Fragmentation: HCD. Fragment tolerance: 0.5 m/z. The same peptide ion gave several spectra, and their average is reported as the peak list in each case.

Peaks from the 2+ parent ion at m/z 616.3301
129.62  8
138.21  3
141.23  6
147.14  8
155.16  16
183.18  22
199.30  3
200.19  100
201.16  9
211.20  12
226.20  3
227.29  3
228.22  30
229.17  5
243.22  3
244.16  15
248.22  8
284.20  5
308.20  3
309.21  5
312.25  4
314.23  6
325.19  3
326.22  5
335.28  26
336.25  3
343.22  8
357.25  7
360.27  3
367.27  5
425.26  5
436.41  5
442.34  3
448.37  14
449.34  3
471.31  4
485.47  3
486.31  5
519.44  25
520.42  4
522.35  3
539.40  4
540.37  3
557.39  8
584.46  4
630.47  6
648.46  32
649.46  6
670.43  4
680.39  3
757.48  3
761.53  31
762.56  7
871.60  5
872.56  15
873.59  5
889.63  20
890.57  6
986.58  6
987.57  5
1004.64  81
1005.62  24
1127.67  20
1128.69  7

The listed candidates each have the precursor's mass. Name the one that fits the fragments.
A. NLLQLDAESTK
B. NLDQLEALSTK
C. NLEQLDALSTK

Candidate B.

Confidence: almost certain, 99%
Labelled peaks:
200.19	a2
1004.64	y9
648.46	y6
761.53	y7
228.22	b2
335.28	y3
519.44	y5
1005.62	y9 iso1
889.63	y8
872.56	y8-NH3
448.37	y4
211.20	b2-NH3
147.14	y1
343.22	b3
248.22	y2
762.56	y7 iso1
630.47	y6-H2O
649.46	y6 iso1
890.57	y8 iso1
986.58	y9-H2O
326.22	b3-NH3
871.60	y8-H2O
873.59	y8-NH3 iso1
520.42	y5 iso1
471.31	b4
584.46	b5
325.19	b3-H2O
449.34	y4 iso1